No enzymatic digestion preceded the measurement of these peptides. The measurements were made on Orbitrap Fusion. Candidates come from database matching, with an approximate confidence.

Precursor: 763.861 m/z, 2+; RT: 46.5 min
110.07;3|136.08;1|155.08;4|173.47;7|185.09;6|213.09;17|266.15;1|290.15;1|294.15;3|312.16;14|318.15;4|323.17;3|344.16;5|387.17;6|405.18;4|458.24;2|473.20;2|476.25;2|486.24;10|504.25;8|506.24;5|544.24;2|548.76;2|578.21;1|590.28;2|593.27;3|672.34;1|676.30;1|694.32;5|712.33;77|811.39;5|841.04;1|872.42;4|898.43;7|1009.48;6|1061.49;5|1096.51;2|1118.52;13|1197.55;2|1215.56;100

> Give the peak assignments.
  344.16 y3
  473.20 y4
  544.24 y5
  712.33 y7
  811.39 y8
  898.43 y9
  1061.49 y10
  1118.52 y11
  1215.56 y12
  213.09 b2
  312.16 b3
  694.32 y7-H2O
  1197.55 y12-H2O
  294.15 b3-H2O
  185.09 a2
  155.08 internal PG
  318.15 internal PGY
  405.18 internal PGYS
  504.25 internal PGYSV
  506.24 internal PAAEH
  593.27 internal PAAEHS
  110.07 imm H
  136.08 imm Y

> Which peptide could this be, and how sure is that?
DPVPGYSVPAAEHST
Confidence in the match: confident

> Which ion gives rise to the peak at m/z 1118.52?
Peak at m/z 1118.52, assigned y11: the last 11 residues (GYSVPAAEHST), charge 1+.

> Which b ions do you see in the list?
b2 and b3.

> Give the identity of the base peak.
The peak at m/z 1215.56 is the ion y12, which here means the last 12 residues (PGYSVPAAEHST), charge 1+.